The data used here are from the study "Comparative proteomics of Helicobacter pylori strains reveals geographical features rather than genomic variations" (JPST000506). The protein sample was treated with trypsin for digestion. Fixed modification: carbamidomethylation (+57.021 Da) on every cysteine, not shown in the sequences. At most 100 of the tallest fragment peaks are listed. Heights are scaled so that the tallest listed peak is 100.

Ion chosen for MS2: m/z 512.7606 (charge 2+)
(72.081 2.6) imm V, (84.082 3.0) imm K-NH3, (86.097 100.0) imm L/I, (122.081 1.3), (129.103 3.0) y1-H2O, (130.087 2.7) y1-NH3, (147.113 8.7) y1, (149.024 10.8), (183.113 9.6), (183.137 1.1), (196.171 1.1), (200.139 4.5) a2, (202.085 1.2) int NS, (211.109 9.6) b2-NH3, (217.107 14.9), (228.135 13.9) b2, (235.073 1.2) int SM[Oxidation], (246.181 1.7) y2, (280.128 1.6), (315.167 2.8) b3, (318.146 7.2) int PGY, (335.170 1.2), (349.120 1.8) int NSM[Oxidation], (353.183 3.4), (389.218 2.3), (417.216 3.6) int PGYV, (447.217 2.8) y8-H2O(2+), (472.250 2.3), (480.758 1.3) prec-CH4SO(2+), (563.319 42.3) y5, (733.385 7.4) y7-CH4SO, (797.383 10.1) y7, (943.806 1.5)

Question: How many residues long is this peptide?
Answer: The peptide is 9 residues long.

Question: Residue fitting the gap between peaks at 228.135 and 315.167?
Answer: The interval measures 87.032 and matches serine (S), residue mass 87.032.

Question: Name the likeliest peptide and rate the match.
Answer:
- INSM[Oxidation]PGYVK - 0.99